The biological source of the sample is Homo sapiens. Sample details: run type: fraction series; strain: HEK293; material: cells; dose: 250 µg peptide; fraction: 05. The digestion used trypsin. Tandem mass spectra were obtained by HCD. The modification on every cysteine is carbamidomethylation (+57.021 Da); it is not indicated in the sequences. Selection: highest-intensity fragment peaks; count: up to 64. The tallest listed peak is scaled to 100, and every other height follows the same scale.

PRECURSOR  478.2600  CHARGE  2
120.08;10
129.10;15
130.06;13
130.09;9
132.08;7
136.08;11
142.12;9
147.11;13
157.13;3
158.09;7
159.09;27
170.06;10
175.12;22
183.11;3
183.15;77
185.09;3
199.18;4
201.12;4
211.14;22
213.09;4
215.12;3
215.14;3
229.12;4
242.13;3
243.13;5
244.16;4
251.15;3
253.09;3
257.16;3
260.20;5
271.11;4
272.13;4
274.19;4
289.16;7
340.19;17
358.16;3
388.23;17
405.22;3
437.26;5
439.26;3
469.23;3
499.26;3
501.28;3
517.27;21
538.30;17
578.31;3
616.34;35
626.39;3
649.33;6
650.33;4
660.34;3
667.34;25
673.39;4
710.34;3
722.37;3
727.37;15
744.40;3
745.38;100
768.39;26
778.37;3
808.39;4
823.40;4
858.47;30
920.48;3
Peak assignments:
175.12  y1 +R
289.16  y3 +GG
388.23  y4 +V
517.27  y5 +Q[+0.9840]
616.34  y6 +V
745.38  y7 +E
858.47  y8 +I
211.14  b2 +PI
340.19  b3 +E
439.26  b4 +V
158.09  y1-NH3
215.12  y2-NH3
272.13  y3-NH3
727.37  y7-H2O
183.15  a2
201.12  int. EV-CO
215.14  int. IE-CO
229.12  int. EV
243.13  int. IE
358.16  int. EVQ[+0.9840]
Leading candidate: PIEVQ[+0.9840]VGGR - 99%
Modifications: deamidation on Q5 | Precursor mass error: -8.4 ppm | Intensity explained: 57% | Backbone bonds with an ion: 7 of 8 | Protein's organism: Homo sapiens | Measured neutral mass: 954.505 Da